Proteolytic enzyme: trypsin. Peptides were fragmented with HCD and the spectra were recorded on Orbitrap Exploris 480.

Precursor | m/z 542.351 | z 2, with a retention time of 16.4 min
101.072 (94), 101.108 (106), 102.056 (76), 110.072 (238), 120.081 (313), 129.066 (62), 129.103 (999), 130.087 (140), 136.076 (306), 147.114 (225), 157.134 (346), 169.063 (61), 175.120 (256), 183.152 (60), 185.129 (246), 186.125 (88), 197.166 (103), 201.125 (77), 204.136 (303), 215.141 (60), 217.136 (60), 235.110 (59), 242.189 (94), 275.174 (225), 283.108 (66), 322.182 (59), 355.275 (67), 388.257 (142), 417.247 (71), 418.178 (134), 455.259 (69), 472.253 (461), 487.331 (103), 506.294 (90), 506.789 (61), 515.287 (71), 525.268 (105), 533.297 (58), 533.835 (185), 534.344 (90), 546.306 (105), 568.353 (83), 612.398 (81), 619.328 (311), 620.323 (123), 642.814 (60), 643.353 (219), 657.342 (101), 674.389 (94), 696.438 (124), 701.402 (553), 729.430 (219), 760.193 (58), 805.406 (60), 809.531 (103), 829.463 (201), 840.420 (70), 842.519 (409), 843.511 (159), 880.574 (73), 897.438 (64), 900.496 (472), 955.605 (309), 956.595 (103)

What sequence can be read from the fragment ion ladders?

With m/z 542.351 and charge 2+, the precursor has a neutral mass of 1082.687 Da.

Series: y; read from: C-terminus; start: water plus a proton (19.018):
y1 147.114: +128.096 = K
y2 204.136: +57.022 = G
y3 275.174: +71.038 = A
y4 388.257: +113.083 = L/I
y5 487.331: +99.074 = V
y7 729.430: +242.099 = a mass that would fit N + Q
y8 842.519: +113.089 = L/I
y9 955.605: +113.086 = L/I
MH+ exceeds the last y ion by 128.09, corresponding to K

b ions read from the N-terminal end; the starting point is a proton (1.007):
b2 242.189: +241.182 = a mass that would fit K + L/I
b3 355.275: +113.086 = L/I
b 696.438: +341.163 = an unresolved gap
b 809.531: +113.093 = L/I
b 880.574: +71.043 = A
Step from the final b ion to the whole peptide (MH+ - H2O): 185.11 = a mass that would fit G + K

Putting the steps together: KLL[gap 242.099]VLAGK. This is not a full sequence. Any L could be I.

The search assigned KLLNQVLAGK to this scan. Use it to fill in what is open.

242.099: NQ, 242.102 by calculation
Peptide mass: 1082.681 Da (calculated).

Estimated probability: 0.99
Peak annotations:
147.114,y1
204.136,y2
275.174,y3
388.257,y4
487.331,y5
729.430,y7
842.519,y8
955.605,y9
242.189,b2
355.275,b3
696.438,b6
809.531,b7
880.574,b8
129.103,y1-H2O
130.087,y1-NH3
186.125,y2-H2O
101.108,a1
533.835,p-NH3++
101.072,Imm-Q
Probable second peptide in the scan: ALAQGQVELR/2 at m/z 542.81, with y1 175.120, b2 185.129, y3 417.247, y6 701.402, y7 829.463, y8 900.496